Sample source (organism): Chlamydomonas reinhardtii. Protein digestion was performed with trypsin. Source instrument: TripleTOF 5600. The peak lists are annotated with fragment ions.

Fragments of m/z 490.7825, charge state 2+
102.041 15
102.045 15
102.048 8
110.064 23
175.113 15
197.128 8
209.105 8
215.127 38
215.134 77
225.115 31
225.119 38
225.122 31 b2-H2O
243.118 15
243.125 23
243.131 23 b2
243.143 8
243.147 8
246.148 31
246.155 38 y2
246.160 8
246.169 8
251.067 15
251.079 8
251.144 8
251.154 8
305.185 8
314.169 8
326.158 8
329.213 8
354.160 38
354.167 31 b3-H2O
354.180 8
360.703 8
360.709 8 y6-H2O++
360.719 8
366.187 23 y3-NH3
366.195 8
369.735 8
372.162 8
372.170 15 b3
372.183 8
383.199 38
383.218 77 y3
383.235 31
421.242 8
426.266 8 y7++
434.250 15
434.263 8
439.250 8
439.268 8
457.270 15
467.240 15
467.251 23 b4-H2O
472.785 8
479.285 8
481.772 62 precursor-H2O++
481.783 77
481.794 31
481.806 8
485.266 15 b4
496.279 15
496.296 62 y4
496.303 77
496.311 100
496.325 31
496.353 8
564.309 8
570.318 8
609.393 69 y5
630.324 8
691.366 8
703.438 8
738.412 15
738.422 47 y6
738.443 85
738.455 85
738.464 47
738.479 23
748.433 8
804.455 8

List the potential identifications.
ELELIHAR
Probability correct: 99%

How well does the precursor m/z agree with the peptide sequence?
The theoretical m/z is 490.7798, which gives an error of +5.5 ppm.

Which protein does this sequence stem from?
Chlorophyll a-b binding protein of LHCII type I, chloroplastic (cabII-1, P14273), residues 84 to 91 (not unique: other genes encoding it, 12).

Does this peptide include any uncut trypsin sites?
Zero missed sites.

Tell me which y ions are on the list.
y2, y3, y4, y5, y6 and y7.